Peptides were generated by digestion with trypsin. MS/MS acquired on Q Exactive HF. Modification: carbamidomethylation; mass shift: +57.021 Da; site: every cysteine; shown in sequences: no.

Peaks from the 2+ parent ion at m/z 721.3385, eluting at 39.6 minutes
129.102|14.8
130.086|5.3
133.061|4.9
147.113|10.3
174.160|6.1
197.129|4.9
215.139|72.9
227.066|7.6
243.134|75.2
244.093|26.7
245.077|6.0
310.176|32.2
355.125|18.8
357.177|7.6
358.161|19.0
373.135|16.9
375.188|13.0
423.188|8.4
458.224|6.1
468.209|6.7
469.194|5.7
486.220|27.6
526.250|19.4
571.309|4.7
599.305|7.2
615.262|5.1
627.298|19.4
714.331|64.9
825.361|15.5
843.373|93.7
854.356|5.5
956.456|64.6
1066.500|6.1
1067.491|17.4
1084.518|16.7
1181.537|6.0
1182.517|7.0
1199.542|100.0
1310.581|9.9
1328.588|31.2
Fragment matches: 129.102 y1-18; 130.086 y1-17; 147.113 y1; 215.139 a2; 227.066 int ED-18; 243.134 b2; 244.093 int DQ; 245.077 int ED; 310.176 y2; 355.125 int EDQ-18; 357.177 int DQL; 358.161 b3; 373.135 int EDQ; 458.224 a4; 468.209 b4-18; 469.194 b4-17; 486.220 b4; 526.250 y4; 571.309 a5; 599.305 b5; 627.298 y5; 714.331 y6; 825.361 y7-18; 843.373 y7; 956.456 y8; 1066.500 y9-18; 1067.491 y9-17; 1084.518 y9; 1181.537 y10-18; 1182.517 y10-17; 1199.542 y10; 1310.581 y11-18; 1328.588 y11
Call: IEDQLESTSEYK
Estimated probability: 99%
Molecular formula: C61H96N14O26; Precursor mass error: +0.3 ppm; Matched intensity: 95%; Bond coverage: 10 of 11; Residues whose order the peaks leave open: S9-E10